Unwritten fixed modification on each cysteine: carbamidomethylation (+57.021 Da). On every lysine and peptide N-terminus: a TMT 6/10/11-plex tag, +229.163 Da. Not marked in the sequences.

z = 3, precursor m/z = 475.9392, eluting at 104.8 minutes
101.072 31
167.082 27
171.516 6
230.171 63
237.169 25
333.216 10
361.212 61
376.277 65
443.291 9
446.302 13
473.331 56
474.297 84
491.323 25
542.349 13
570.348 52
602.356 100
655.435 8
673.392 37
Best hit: MLQAIS(ph)PK [possible, 60%] or MLQALS(ph)PK [unlikely, 35%]
Measured neutral mass: 1424.796 Da
Ions assigned for the leading candidate:
376.277 y1
473.331 y2
237.169 y2(2+)
361.212 b1
474.297 b2
602.356 b3
673.392 b4
542.349 y3-H3PO4
655.435 y4-H3PO4
333.216 a1
446.302 a2
101.072 immonium Q
230.171 intact tag

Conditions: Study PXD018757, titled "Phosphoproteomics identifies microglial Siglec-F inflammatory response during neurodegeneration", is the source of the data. The sample was prepared from Mus musculus. Experimental condition: method: TMT labelled, phosphopeptide enrichment, LC-MS/MS. Protein cleavage by trypsin. Fragmentation: HCD.